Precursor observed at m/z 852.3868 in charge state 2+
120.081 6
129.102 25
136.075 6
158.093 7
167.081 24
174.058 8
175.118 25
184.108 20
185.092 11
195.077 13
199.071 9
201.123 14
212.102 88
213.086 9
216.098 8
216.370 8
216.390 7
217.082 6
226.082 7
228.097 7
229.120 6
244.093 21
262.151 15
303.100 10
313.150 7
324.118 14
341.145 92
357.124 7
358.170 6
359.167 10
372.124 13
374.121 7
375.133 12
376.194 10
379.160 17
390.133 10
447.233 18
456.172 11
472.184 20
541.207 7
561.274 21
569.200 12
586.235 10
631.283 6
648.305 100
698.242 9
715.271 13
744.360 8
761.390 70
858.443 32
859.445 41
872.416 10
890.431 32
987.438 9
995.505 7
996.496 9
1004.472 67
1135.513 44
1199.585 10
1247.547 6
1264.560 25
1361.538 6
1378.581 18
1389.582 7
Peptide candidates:
* LDPNEMNEISNANSR, probability 0.99
PTMs: none; Formula: C67H110N22O28S; Calculated monoisotopic mass: 1702.7581 Da; Precursor error: +0.6 ppm; Bonds covered: 12 of 14; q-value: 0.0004; Neutral mass: 1702.759 Da; Cleavage: one end was not made by the enzyme; Order taken from the database: L1-D2, P3-N4
Fragment ions:
175.118 → y1 +R
262.151 → y2 +S
376.194 → y3 +N
447.233 → y4 +A
561.274 → y5 +N
648.305 → y6 +S
761.390 → y7 +I
890.431 → y8 +E
1004.472 → y9 +N
1135.513 → y10 +M
1264.560 → y11 +E
229.120 → b2 +LD
158.093 → y1-NH3
359.167 → y3-NH3
631.283 → y6-NH3
744.360 → y7-NH3
872.416 → y8-H2O
987.438 → y9-NH3
1247.547 → y11-NH3
201.123 → a2
184.108 → int PN-CO
185.092 → int DP-CO
212.102 → int PN
213.086 → int DP
216.098 → int NE-CO
226.082 → int NE-H2O
244.093 → int NE
341.145 → int PNE
357.124 → int NEM-H2O
375.133 → int NEM
456.172 → int DPNE
472.184 → int PNEM
715.271 → int PNEMNE

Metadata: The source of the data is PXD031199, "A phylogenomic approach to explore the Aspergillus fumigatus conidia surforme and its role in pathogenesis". Sample details: material: conidial surface peptides (trypsin shaving); medium: potato dextrose agar. Proteins were digested with trypsin. Which instrument? Q Exactive HF.